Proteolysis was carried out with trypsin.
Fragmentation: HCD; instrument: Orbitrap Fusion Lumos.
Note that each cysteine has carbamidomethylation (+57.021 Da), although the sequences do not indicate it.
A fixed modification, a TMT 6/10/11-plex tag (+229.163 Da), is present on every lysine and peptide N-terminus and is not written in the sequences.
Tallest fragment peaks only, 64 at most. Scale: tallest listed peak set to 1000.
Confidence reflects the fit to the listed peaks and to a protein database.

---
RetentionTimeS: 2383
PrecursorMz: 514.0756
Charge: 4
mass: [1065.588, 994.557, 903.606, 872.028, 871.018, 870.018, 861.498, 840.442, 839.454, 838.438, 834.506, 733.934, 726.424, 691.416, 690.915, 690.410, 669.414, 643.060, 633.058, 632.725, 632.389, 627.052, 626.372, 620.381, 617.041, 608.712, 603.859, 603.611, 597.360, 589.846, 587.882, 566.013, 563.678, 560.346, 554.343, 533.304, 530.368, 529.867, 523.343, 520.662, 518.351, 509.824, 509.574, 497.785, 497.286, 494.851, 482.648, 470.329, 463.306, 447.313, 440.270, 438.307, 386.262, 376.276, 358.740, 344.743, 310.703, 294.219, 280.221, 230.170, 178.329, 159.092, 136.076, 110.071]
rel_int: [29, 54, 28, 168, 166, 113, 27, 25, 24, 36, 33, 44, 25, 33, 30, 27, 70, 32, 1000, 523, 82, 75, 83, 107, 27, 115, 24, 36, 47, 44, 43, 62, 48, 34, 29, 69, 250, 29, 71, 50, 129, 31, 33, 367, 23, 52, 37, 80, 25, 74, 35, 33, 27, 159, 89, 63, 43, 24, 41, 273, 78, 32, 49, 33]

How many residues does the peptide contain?
The peptide has 10 residues.

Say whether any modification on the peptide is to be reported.
No.

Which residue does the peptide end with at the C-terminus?
K, lysine.

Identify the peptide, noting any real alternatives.
KEYDALKAAK
Confidence in the match: 99%

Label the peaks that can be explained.
y1 (376.276); y2 (447.313); y3 (518.351); y4++ (438.307); y5++ (494.851); y6++ (530.368); y7++ (587.882); y8++ (669.414); y9++ (733.934); b1++ (294.219); b2++ (358.740); b3++ (440.270); b4 (994.557); b4++ (497.785); b5++ (533.304); b6++ (589.846); precursor-H2O++++ (509.574); precursor-NH3++++ (509.824); imm. Y (136.076); tag ion (230.170)